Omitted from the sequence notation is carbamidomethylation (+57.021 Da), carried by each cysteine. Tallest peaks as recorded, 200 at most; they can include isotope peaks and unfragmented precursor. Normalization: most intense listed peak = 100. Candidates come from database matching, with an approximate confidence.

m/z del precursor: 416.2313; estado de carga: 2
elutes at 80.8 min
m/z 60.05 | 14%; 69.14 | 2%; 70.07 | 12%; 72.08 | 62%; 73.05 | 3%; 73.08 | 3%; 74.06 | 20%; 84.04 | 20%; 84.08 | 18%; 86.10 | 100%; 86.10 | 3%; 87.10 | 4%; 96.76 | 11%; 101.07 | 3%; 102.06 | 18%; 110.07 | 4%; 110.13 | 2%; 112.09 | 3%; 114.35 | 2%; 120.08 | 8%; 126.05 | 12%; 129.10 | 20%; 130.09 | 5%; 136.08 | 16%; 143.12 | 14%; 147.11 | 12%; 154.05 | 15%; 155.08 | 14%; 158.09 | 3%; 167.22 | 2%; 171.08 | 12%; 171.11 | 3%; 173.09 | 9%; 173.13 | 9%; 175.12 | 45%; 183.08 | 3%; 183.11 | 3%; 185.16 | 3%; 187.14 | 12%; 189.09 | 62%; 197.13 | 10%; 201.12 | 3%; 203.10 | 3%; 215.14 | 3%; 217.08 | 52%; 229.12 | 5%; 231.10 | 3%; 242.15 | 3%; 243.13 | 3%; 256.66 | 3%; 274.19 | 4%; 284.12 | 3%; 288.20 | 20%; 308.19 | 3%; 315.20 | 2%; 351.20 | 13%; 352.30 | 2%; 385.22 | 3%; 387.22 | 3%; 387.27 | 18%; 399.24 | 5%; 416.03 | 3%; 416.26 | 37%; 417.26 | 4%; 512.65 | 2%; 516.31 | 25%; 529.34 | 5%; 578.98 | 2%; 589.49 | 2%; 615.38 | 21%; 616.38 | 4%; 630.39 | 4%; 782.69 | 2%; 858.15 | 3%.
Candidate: SEVELVR
Confidence: good, 95%
Also possible: none
Theoretical neutral mass: 830.4498 Da
Mass error: -2.1 ppm
Matched intensity: 55%
Cleavages seen: 5 of 6
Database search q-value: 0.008
Protein: GMP reductase (TRIADDRAFT_63276, B3RVD3)
Position in protein: 28-34
Measured neutral mass: 830.448 Da
Residues whose order the peaks leave open: S1-E2
Peak labels: 86.10 L/I immonium, 72.08 V immonium, 189.09 a2+, 217.08 b2+, 175.12 y1+, 516.31 y4+, 615.38 y5+, 84.04 E-H2O immonium, 387.27 y3+, 102.06 E immonium, 60.05 a1+, 229.12 internal EV, 616.38 y5+ M+1, 87.10 L/I immonium M+1, 274.19 y2+, 201.12 internal EV-CO, 158.09 y1-NH3+, 73.08 V immonium M+1, 308.19 y5++, 215.14 internal EL-CO, 243.13 internal EL, 112.09 R-NH3 immonium

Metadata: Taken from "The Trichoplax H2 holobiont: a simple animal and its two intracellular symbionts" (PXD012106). Taxonomy: Trichoplax sp. H2. The sample: material: whole animals. The proteins were cleaved with trypsin. Instrument = Q Exactive; fragmentation = HCD.